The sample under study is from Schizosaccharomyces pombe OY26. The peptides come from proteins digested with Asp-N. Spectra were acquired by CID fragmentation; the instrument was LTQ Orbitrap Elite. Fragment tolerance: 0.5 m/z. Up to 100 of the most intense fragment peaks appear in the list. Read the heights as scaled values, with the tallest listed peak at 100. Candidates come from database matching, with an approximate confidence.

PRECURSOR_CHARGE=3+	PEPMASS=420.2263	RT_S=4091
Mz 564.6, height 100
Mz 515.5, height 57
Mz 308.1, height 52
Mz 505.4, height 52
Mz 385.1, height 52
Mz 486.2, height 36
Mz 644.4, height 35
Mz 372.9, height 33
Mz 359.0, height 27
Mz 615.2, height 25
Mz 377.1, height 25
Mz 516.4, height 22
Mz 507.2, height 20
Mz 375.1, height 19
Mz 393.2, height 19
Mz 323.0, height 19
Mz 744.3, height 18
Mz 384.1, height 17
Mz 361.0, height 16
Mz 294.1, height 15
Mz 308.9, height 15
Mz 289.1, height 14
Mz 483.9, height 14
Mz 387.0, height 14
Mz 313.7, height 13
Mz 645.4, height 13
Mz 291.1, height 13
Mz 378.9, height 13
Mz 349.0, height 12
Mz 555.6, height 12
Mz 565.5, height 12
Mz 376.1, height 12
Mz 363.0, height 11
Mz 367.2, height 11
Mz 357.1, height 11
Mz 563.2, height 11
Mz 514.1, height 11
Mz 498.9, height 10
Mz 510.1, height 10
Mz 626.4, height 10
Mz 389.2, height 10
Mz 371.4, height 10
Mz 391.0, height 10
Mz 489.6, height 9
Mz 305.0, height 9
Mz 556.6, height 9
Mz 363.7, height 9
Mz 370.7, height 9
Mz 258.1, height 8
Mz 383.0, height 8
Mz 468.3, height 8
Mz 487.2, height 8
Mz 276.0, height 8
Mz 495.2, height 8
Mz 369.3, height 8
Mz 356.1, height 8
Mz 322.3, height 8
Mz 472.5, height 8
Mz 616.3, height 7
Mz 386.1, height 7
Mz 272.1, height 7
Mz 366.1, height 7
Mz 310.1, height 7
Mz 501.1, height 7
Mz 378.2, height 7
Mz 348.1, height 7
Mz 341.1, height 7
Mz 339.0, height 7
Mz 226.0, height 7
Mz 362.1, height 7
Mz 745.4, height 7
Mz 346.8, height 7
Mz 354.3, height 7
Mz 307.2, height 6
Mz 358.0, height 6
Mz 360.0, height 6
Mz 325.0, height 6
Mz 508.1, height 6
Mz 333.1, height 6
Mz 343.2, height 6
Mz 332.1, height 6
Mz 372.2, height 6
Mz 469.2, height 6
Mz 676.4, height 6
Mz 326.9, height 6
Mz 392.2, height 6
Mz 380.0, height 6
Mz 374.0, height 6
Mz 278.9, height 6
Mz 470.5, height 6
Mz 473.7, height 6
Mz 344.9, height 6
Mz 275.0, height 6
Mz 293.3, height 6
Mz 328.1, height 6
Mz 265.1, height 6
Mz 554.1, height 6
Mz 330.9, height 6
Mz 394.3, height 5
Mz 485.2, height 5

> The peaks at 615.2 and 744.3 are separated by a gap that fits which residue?
Spacing 129.1 -> glutamate (E), residue mass 129.0.

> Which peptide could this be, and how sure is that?
#1 DKELEEIRNL (confidence 0.99)

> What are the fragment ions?
b9++	564.6
y4	515.5
b5++	308.1
b4	486.2
y5	644.4
b6++	372.9
b5	615.2
y4 iso1	516.4
b8++	507.2
b6	744.3
y5 iso1	645.4
b4 iso1	487.2
b3-NH3	356.1
b5 iso1	616.3
b6 iso1	745.4